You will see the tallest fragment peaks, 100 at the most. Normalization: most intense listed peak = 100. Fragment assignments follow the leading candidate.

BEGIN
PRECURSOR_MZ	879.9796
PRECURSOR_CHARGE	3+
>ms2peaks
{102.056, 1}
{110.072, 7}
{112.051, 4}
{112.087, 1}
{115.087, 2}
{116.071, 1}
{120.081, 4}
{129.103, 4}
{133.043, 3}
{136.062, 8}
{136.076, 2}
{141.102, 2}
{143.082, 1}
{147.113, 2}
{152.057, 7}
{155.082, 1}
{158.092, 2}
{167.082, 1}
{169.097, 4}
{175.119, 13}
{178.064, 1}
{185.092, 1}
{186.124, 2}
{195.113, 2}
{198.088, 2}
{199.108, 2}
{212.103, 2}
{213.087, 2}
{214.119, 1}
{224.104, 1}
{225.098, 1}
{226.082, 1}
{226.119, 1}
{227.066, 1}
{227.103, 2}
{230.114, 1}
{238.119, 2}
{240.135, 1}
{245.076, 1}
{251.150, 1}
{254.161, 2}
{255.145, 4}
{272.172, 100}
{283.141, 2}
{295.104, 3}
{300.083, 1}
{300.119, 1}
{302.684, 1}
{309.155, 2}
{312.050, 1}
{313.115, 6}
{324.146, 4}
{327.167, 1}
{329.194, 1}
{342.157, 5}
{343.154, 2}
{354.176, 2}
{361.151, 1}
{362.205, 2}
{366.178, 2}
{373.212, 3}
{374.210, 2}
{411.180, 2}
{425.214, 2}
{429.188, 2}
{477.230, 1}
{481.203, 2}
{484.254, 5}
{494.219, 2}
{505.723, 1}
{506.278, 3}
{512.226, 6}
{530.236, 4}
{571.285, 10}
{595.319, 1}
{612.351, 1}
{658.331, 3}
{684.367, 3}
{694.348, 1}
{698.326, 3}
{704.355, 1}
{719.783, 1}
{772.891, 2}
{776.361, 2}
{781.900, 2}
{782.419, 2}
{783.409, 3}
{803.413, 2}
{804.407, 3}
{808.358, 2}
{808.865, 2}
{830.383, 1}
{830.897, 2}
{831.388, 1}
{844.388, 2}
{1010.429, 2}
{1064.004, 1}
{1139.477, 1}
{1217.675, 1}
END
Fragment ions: 102.056 imm E; 110.072 imm H; 112.087 imm R-NH3; 115.087 internal AA-CO; 120.081 imm F; 133.043 imm C(cam); 141.102 internal PA-CO; 143.082 internal AA; 158.092 y1-NH3; 167.082 internal SP-H2O; 169.097 internal PA; 175.119 y1; 185.092 internal SP; 199.108 internal TP; 213.087 internal PD; 225.098 internal HS; 227.066 internal DE-H2O; 240.135 internal PAA; 245.076 internal DE; 254.161 y2-H2O; 255.145 y2-NH3; 272.172 y2; 300.119 internal SPD; 324.146 b3-H2O; 342.157 b3; 411.180 b4-H2O; 429.188 b4; 484.254 y4; 505.723 b11-H3PO4(2+); 512.226 b5-H2O; 530.236 b5; 571.285 y5; 684.367 y6; 698.326 b7; 1010.429 b11-H3PO4; 1139.477 b12-H3PO4
Proposed peptides: {"GFHSTPAAS[+79.9663]GDEDS[+79.9663]DC[+57.0215]C[+57.0215]LSPDPR": "firm, 98%"}
Mods: phosphorylation on S9, phosphorylation on S14, carbamidomethylation on C16 and carbamidomethylation on C17 | Elemental formula: C99H150N30O47P2S2 | Calculated mass: 2636.9186 Da | Error: -0.6 ppm | Cleavages seen: 9 of 22 | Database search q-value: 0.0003 | Protein match: Serine/threonine-protein kinase psk1 (stk-11, V5IPI0) | Neutral mass: 2636.917 Da

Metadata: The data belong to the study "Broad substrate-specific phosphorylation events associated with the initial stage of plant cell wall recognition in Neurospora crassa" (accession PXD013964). Biological source: Neurospora crassa. The study asks how Neurospora crassa changes protein phosphorylation in the first minutes after sensing plant cell wall-related sugars. Sucrose-grown wild-type mycelium was starved briefly, then shifted for 2 min to D-galacturonic acid plus L-rhamnose, D-glucose, D-xylose, cellobiose or glucomannodextrins, or kept for 1 h without carbon, with 4 biological replicates. Global proteome and IMAC-enriched phosphoproteome were measured label-free. The sample: strain: FGSC 2489; genotype: wild type; medium: Vogel's salts, pre-grown on 2% sucrose; treatment: cellobiose; dose: 0.5%; time: 2 minute; extract: IMAC phosphopeptide enrichment. Digestion protease: trypsin. Instrument | Q Exactive.